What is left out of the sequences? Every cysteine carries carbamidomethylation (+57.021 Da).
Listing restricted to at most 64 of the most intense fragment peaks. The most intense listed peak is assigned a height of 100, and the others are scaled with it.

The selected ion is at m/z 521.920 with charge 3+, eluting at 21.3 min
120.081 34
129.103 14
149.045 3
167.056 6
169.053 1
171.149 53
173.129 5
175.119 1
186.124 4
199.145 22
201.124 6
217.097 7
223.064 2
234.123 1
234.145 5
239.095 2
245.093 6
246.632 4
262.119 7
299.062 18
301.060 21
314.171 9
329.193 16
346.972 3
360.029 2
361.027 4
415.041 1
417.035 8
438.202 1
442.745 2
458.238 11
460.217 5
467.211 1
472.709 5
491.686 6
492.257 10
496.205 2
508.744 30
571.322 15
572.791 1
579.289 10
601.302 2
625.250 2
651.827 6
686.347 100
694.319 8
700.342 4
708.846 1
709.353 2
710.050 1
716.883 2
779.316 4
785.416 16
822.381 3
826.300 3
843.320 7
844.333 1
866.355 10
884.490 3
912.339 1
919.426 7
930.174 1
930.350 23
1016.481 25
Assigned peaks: imm. F at 120.081; y1 at 175.119; a2 at 234.123; b2-NH3 at 245.093; y4++ at 246.632; b2 at 262.119; int PPQD at 438.202; y8++ at 460.217; y4 at 492.257; y9++ at 508.744; y10++ at 572.791; y5 at 579.289; y11++ at 601.302; y12++ at 651.827; y6 at 694.319; y13++ at 708.846; y13++ M+1 at 709.353; y7 at 822.381; y8 at 919.426; y9 at 1016.481
Interpretation: FNTGKPPQDSPYGR
Probability correct: 0.90
Modified residues: none
Monoisotopic mass: 1562.7478 Da
Backbone bonds with an ion: 11 of 13
Protein match: Phytanoyl-CoA hydroxylase-interacting protein-like (PHYHIPL, Q96FC7)
Protein's organism: Homo sapiens

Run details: organism=Homo sapiens. Fragmentation | HCD.